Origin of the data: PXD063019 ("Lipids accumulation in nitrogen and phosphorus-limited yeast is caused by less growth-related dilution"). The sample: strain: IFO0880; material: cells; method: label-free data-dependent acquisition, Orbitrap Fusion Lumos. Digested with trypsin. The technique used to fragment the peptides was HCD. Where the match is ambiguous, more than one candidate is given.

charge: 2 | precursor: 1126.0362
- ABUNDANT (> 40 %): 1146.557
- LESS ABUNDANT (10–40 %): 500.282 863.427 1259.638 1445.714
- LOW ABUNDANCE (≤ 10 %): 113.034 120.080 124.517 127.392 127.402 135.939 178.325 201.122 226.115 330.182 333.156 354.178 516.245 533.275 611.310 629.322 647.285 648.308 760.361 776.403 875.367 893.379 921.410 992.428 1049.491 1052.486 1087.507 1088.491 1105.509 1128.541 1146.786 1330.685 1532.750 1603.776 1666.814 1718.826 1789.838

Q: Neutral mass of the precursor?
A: 2250.058 Da. Working: subtract the proton mass 1.00728 from the m/z, then multiply by 2.

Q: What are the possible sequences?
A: VTFNADASDALPWSFEPQQK [very high]

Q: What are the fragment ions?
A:
500.282 y(4)
629.322 y(5)
776.403 y(6)
863.427 y(7)
1049.491 y(8)
1146.557 y(9)
1259.638 y(10)
1330.685 y(11)
1445.714 y(12)
1532.750 y(13)
1603.776 y(14)
1718.826 y(15)
1789.838 y(16)
201.122 b(2)
533.275 b(5)
648.308 b(6)
921.410 b(9)
992.428 b(10)
1105.509 b(11)
611.310 y(5)-H2O
1128.541 y(9)-H2O
330.182 b(3)-H2O
516.245 b(5)-NH3
1087.507 b(11)-H2O
1088.491 b(11)-NH3
333.156 int FNA
354.178 int PQQ
647.285 int PWSFE
120.080 Imm-F

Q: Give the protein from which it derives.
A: RHTO0S04e07778g1_1 (RHTO0S_04e07778g, A0A061AWA5, Rhodotorula toruloides), residues 141 to 160 (other genes whose proteins hold it: 2).

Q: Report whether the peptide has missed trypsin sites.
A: There are none.

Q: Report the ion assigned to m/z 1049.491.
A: m/z 1049.491 is y(8): the last 8 residues (WSFEPQQK), charge 1+.

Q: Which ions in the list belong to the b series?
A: b2, b5, b6, b9, b10 and b11.